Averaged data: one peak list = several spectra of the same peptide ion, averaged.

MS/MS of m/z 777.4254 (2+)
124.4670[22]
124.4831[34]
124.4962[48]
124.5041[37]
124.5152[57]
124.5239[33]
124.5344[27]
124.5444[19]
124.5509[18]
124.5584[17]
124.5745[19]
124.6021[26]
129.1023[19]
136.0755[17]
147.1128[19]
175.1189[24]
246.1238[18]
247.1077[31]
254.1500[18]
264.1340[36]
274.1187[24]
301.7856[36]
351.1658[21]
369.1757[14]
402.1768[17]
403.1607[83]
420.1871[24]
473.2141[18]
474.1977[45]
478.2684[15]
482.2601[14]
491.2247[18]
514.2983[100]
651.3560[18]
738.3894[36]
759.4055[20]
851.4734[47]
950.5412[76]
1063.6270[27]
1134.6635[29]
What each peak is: 514.30 -> y6; 403.16 -> b3-NH3; 950.54 -> y10; 851.47 -> y9; 474.20 -> b4-NH3; 738.39 -> y8; 264.13 -> a2; 1134.66 -> y12; 1063.63 -> y11; 420.19 -> b3; 274.12 -> b2-H2O; 129.10 -> y1-H2O; 147.11 -> y1; 473.21 -> b4-H2O; 651.36 -> y7; 491.22 -> b4; 136.08 -> immonium Y; 402.18 -> b3-H2O
Rank 1: QYQAIVLSHPGGGVK
How sure: 0.99
Mods: none | Molecular formula: C70H112N20O20 | Explained intensity: 53% | Residues whose order the peaks leave open: Q1-Q3, P10-V14

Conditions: This one is from Escherichia coli. Which fragmentation method? HCD.